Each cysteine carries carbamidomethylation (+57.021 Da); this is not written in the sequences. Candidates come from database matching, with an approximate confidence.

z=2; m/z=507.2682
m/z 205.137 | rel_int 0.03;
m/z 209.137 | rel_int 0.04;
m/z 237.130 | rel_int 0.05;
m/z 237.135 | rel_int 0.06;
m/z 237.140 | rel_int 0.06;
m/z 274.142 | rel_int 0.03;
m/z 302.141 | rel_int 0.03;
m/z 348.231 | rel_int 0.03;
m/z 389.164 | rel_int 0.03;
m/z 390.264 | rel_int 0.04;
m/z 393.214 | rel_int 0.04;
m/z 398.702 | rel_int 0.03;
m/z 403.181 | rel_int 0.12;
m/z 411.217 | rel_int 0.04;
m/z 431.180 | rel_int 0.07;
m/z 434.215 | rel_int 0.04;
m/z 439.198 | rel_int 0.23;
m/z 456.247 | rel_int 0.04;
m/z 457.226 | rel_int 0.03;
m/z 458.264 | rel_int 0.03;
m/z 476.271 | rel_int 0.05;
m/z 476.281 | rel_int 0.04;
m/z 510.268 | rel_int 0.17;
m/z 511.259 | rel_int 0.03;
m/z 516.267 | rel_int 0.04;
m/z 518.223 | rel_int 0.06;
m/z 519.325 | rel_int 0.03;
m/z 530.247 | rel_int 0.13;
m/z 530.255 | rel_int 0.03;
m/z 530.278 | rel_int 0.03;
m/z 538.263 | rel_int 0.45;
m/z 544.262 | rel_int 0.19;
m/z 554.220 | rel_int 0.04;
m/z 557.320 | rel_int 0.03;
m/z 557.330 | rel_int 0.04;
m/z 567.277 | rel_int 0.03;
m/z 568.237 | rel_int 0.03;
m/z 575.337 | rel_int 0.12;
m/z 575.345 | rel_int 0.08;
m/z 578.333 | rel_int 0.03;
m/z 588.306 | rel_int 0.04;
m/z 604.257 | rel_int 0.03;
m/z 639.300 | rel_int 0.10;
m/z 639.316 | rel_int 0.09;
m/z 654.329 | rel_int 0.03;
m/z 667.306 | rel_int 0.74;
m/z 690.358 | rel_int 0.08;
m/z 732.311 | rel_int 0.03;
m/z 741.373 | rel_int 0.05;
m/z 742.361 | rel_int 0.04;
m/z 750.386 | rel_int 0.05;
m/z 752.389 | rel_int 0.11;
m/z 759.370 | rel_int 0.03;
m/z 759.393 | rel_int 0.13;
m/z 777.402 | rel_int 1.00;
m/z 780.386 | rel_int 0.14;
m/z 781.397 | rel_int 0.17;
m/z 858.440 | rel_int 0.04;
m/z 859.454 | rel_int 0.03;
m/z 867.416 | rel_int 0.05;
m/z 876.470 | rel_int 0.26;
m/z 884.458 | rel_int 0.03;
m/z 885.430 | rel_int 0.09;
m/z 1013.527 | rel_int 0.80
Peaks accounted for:
  209.137 a2
  237.135 b2
  431.180 SDVE internal
  434.215 b8^2
  439.198 b4
  458.264 y4-H2O
  476.271 y4
  510.268 a5
  538.263 b5
  557.330 y5-H2O
  575.337 y5
  667.306 b6
  690.358 y6
  759.393 y7-H2O
  777.402 y7
  780.386 b7
  859.454 y8-NH3
  867.416 b8
  876.470 y8
  1013.527 precursor
Suggested sequence: HVSDVELSK [confident, 99%]
PTMs: none
Elemental formula: C43H72N12O16
Intensity explained: 66%
Bond coverage: 8 of 8
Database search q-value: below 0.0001
Taxon: Chryseobacterium nematophagum
Measured neutral mass: 1012.522 Da
Order not shown by the fragments: none

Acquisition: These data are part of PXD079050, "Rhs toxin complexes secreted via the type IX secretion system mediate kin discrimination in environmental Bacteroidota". The sample analysed here came from Chryseobacterium nematophagum. Recorded for this sample: material: culture supernatant (secreted proteins); time: overnight culture; extract: TCA precipitation. The protease here was trypsin. MS instrument: timsTOF HT.